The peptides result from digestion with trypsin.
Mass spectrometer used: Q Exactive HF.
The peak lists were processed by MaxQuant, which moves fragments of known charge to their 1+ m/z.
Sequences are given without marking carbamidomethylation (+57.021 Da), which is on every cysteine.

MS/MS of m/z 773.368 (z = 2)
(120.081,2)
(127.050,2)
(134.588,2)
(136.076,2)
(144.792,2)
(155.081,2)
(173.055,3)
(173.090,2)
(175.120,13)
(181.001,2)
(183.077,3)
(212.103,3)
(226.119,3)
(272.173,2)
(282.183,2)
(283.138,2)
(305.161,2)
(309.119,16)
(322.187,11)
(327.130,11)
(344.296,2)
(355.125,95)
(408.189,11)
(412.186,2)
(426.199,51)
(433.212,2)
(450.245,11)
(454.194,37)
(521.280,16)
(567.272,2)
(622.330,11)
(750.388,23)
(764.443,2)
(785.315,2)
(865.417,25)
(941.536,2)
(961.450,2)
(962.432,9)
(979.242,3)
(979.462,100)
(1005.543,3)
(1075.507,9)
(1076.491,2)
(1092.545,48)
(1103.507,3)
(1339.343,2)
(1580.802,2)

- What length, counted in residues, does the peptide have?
  Number of residues: 14.

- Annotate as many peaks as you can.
  175.120 (y1 +R); 322.187 (y2 +F); 450.245 (y3 +Q); 521.280 (y4 +A); 622.330 (y5 +T); 750.388 (y6 +Q); 865.417 (y7 +D); 433.212 (y7^2); 979.462 (y8 +N); 1092.545 (y9 +I); 183.077 (b2 +[Gln->pyro-Glu]-QA); 355.125 (b4 +GD); 454.194 (b5 +V); 567.272 (b6 +I); 305.161 (y2-17); 961.450 (y8-18); 962.432 (y8-17); 1075.507 (y9-17); 155.081 (a2); 212.103 (a3); 327.130 (a4); 426.199 (a5); 173.055 (int(GD)); 120.081 (imm(F))

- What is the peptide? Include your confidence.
  * [Gln->pyro-Glu]-QAGDVINDQTAQFR [0.99]

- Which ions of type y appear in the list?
  y1, y2, y3, y4, y5, y6, y7, y8 and y9.

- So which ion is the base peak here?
  That peak, m/z 979.462, is y8: the last 8 residues (NDQTAQFR), charge 1+.